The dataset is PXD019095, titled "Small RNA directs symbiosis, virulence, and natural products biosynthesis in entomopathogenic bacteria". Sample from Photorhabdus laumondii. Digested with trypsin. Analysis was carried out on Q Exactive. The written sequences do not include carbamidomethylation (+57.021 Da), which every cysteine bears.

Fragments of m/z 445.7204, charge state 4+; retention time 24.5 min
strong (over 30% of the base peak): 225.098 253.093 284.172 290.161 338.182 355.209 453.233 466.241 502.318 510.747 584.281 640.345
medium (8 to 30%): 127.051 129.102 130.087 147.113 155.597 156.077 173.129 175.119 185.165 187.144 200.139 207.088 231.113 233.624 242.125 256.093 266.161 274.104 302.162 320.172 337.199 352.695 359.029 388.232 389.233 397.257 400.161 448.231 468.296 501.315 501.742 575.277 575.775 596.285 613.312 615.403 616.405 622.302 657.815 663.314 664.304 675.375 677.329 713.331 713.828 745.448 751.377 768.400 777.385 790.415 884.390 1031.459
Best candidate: HSIQFFDHQGDALHK, secure, 99%
Modified residues: none
Error: +2.0 ppm
Observed mass: 1778.852 Da
Order not shown by the fragments: H1-S2, G10-D11
Assigned peaks: 129.102: y1-H2O, 130.087: y1-NH3, 147.113: y1, 207.088: b2-H2O, 225.098: b2, 233.624: b4++, 253.093: int. DH, 266.161: y2-H2O, 284.172: y2, 320.172: b3-H2O, 338.182: b3, 397.257: y3, 400.161: int. FDH, 448.231: b4-H2O, 453.233: y8++, 466.241: b4, 468.296: y4, 501.742: y9-H2O++, 510.747: y9++, 575.277: y10-H2O++, 575.775: y10-H2O++ M+1, 584.281: y10++, 596.285: b5-NH3, 613.312: b5, 640.345: y6, 657.815: y11++, 713.331: y12-NH3++, 713.828: y12-NH3++ M+1, 751.377: y7-NH3, 768.400: y7